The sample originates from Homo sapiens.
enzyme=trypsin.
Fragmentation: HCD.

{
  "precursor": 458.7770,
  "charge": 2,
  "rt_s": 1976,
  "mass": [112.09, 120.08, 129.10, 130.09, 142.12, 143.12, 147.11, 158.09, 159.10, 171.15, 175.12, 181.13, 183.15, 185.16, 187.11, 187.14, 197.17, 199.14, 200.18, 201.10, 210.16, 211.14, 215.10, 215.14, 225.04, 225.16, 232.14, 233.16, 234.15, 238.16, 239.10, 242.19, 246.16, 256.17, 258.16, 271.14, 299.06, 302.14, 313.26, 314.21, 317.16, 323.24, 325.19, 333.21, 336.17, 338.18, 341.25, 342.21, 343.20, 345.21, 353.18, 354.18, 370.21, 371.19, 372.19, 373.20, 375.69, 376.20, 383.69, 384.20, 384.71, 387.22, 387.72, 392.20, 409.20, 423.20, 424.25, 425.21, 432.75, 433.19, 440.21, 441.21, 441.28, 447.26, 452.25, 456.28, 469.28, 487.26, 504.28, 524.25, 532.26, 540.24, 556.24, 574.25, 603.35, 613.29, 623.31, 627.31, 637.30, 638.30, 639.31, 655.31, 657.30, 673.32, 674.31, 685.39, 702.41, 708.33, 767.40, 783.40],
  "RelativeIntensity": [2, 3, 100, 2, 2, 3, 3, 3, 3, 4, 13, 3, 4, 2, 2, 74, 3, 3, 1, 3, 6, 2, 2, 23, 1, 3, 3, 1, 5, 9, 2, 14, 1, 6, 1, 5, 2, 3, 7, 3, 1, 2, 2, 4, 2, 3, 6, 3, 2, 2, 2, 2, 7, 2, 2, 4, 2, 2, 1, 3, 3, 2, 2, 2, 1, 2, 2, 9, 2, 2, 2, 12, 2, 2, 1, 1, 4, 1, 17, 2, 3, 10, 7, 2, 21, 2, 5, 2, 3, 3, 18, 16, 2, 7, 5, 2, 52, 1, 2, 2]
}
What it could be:
- TIVVGNVSK | 0.99
Modifications: none; Mass error: +0.6 ppm; Protein: YEATS domain-containing protein 2 (YEATS2, Q9ULM3); Protein positions: 209-217; Species: Homo sapiens; Neutral mass: 915.539 Da; Order not shown by the fragments: T1-I2
Assignments: 129.10 (y1-H2O); 130.09 (y1-NH3); 147.11 (y1); 187.14 (a2); 215.14 (b2); 234.15 (y2); 256.17 (int. VVG); 271.14 (int. VGN); 314.21 (b3); 333.21 (y3); 343.20 (y7-NH3++); 370.21 (int. VVGN); 447.26 (y4); 504.28 (y5); 603.35 (y6); 685.39 (y7-NH3); 702.41 (y7)